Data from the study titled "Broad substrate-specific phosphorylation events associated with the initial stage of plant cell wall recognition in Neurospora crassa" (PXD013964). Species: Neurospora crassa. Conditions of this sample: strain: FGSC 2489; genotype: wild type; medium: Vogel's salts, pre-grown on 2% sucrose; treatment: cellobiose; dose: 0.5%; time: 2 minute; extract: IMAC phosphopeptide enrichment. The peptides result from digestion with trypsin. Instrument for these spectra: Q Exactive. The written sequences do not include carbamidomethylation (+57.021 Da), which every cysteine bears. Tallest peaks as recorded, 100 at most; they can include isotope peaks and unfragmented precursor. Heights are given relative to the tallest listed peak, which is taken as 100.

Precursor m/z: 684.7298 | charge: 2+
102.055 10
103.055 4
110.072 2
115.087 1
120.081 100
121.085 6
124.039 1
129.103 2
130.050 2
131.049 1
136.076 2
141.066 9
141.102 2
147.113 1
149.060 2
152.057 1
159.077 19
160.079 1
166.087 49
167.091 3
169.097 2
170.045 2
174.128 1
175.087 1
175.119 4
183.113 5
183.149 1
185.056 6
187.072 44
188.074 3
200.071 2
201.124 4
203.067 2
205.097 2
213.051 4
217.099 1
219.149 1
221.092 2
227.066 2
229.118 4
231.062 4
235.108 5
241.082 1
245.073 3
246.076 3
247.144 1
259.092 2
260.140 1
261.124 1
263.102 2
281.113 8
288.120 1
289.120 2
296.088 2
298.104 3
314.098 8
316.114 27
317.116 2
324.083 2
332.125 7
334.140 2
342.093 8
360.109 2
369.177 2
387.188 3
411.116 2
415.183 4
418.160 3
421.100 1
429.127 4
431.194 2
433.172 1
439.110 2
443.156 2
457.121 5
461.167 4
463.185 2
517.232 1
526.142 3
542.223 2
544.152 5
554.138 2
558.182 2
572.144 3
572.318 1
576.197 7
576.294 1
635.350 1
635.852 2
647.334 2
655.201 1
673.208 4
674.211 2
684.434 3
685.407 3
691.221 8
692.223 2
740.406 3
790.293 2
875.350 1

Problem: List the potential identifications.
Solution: GEEVFS[+79.9663]DEDDF
Confidence: 0.99
Other candidates: n/a

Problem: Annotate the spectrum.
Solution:
120.081 imm. F
166.087 y1
187.072 b2
316.114 b3
159.077 a2
102.055 imm. E
281.113 y2
121.085 imm. F isotope
201.124 int. EV-CO
231.062 int. DD
229.118 int. EV
415.183 b4
167.091 y1 isotope
387.188 a4
298.104 b3-H2O
188.074 b2 isotope
317.116 b3 isotope
203.067 int. DD-CO
259.092 int. EE
263.102 y2-H2O
247.144 int. VF
288.120 a3
219.149 int. VF-CO
160.079 a2 isotope
241.082 int. EE-H2O
875.350 b8-H3PO4

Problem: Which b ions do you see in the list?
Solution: b2, b3 and b4.